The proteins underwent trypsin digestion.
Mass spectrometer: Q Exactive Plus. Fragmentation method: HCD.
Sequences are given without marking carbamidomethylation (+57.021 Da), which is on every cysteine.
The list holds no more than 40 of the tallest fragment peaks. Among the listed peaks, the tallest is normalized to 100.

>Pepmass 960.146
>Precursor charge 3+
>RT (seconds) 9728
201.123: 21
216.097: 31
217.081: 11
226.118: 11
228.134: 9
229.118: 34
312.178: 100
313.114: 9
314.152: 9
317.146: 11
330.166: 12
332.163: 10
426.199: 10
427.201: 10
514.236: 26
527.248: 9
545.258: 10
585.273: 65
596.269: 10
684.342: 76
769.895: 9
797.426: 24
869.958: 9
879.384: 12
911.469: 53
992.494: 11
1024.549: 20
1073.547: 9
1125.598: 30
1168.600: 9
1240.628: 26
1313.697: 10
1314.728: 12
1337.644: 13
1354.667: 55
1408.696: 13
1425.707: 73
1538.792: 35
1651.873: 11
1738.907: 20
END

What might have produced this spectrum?
LDTNTSTYLMSLLANDTLNIVASDHR (99%)

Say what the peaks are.
201.12 = a2 | 216.10 = internal TN | 217.08 = internal DT | 228.13 = internal LN | 229.12 = b2 | 312.18 = y2 | 314.15 = internal LMS-H2O | 317.15 = internal TNT | 330.17 = b3 | 332.16 = internal LMS | 426.20 = b4-H2O | 427.20 = y3 | 514.24 = y4 | 527.25 = b5-H2O | 545.26 = b5 | 585.27 = y5 | 684.34 = y6 | 769.90 = y14++ | 797.43 = y7 | 869.96 = y16++ | 911.47 = y8 | 1024.55 = y9 | 1073.55 = y19++ | 1125.60 = y10 | 1240.63 = y11 | 1337.64 = y12-NH3 | 1354.67 = y12 | 1425.71 = y13 | 1538.79 = y14 | 1651.87 = y15 | 1738.91 = y16

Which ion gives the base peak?
It is y2 at m/z 312.178: the last 2 residues (HR), charge 1+.

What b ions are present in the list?
b2, b3 and b5.